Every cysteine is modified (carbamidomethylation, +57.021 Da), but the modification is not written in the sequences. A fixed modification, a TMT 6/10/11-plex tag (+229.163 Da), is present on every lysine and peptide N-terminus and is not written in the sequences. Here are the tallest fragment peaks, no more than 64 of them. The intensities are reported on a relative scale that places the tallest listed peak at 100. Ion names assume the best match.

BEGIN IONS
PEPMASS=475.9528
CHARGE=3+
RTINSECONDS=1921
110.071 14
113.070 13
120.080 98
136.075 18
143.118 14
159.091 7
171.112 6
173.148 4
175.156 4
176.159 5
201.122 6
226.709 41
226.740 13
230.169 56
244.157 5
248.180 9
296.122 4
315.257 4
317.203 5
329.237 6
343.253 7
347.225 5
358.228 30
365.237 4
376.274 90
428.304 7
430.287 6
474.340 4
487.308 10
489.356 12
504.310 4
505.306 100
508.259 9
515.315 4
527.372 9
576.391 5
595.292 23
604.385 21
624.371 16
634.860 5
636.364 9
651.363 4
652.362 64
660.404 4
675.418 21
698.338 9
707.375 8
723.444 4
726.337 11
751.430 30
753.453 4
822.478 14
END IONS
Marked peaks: y1 (376.274) | y3 (604.385) | y4 (675.418) | b1 (358.228) | b3 (652.362) | b4 (751.430) | b5 (822.478) | y2-H2O (487.308) | y2-H2O++ (244.157) | a3 (624.371) | a4 (723.444) | internal-VA-CO (143.118) | internal-VA (171.112) | immonium F (120.080) | cleaved tag (230.169)
Interpretation: QFFVAVEK - confident
Modified residues: only the fixed ones
Precursor error: -4.7 ppm
Intensity explained: 54%
Bonds covered: 5 of 7
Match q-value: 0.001

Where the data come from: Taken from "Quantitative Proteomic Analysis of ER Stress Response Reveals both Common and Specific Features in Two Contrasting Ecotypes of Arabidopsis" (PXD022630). Sample species: Arabidopsis thaliana. Recorded for this sample: material: whole seedlings. Peptides were generated by digestion with trypsin. Data were collected with HCD fragmentation on Q Exactive.